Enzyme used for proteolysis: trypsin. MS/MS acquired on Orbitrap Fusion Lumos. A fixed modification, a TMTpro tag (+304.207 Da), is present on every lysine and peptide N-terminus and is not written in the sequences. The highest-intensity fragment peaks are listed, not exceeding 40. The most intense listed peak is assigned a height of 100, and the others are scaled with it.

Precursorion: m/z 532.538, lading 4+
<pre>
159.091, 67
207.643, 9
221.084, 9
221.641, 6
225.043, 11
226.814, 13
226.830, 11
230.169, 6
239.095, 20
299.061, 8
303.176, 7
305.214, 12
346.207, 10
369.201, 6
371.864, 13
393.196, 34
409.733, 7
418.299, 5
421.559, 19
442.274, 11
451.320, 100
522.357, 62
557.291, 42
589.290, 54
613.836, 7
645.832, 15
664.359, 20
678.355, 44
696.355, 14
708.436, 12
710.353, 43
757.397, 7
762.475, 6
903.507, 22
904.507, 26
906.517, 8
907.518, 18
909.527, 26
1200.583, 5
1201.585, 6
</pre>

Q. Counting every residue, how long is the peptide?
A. 12 residues in total.

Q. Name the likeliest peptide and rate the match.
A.
* HYGRPM[+15.9949]DIEWAK - almost certain, 99%

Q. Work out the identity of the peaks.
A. 451.320 [y1], 159.091 [imm. W], 522.357 [y2], 589.290 [b7(2+)], 710.353 [b9(2+)], 393.196 [b7(3+)], 645.832 [b8(2+)], 305.214 [whole tag], 708.436 [y3], 442.274 [b1], 346.207 [y3-17(2+)], 303.176 [b2(2+)], 409.733 [b4(2+)], 221.641 [b1(2+)]

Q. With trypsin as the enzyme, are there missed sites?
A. No.

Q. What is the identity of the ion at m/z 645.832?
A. The signal at m/z 645.832 corresponds to b8(2+), namely the first 8 residues (HYGRPMDI), charge 2+.